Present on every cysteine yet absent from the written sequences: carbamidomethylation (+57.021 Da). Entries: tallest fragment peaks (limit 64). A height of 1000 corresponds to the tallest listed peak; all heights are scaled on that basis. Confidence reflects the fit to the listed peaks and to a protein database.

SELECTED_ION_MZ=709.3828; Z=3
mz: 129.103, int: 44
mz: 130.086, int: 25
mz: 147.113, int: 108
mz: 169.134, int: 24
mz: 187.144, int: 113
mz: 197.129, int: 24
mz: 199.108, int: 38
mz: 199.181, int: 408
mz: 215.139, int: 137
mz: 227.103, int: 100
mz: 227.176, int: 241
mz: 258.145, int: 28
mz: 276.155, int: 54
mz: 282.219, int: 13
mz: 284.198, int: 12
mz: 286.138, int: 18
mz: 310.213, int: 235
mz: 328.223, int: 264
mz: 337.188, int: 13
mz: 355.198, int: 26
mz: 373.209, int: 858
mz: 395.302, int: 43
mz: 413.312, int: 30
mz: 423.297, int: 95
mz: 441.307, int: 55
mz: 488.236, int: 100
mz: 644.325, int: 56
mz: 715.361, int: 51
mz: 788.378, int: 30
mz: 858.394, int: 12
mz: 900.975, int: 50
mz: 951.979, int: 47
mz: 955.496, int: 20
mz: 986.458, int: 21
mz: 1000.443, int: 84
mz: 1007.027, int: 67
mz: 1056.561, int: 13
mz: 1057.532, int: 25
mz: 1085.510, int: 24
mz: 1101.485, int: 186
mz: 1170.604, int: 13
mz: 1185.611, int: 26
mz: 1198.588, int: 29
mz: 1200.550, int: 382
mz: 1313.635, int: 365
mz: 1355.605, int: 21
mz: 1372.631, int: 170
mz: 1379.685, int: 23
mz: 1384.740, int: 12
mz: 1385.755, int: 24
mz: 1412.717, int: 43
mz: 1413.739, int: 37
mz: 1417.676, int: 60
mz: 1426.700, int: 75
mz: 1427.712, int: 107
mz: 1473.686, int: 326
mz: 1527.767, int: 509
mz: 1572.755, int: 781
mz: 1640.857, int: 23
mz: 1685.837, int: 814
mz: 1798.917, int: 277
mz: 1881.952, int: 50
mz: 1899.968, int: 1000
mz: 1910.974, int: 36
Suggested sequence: LLTLIVTGARDEEAGVDPEK
ID confidence: very high
Next best: none
Calculated mass: 2125.1267 Da; Mass error: -0.0 ppm; Matched intensity: 73%; Source protein: Annexin (LOC113501989, A0A7E5WEK6); Residues: 152-171; Organism: Trichoplusia ni; Order taken from the database: G8-E13, G15-V16
Fragment assignments:
147.113	y1
276.155	y2
373.209	y3
488.236	y4
644.325	y6
715.361	y7
1372.631	y13
1473.686	y14
1572.755	y15
1685.837	y16
1798.917	y17
1899.968	y18
1007.027	y19^2
227.176	b2
328.223	b3
441.307	b4
129.103	y1-H2O
130.086	y1-NH3
258.145	y2-H2O
355.198	y3-H2O
1355.605	y13-NH3
1881.952	y18-H2O
310.213	b3-H2O
423.297	b4-H2O
199.181	a2
413.312	a4
187.144	internal-LT-CO
197.129	internal-LT-H2O
199.108	internal-PE-CO
215.139	internal-LT
227.103	internal-PE

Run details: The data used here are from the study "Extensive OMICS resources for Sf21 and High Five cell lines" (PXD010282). The study's record names Spodoptera frugiperda and Trichoplusia ni. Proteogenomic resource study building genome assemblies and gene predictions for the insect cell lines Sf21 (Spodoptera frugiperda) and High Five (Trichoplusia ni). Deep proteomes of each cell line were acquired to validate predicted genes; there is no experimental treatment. Sample conditions: strain: High Five; material: cells; extract: tryptic peptides, high pH reversed-phase prefractionated; method: MaxQuant Andromeda peak list, HCD FTMS. Proteolysis: trypsin. These are deconvoluted peaks, so an ion of higher charge, the precursor included, can appear at its 1+ m/z.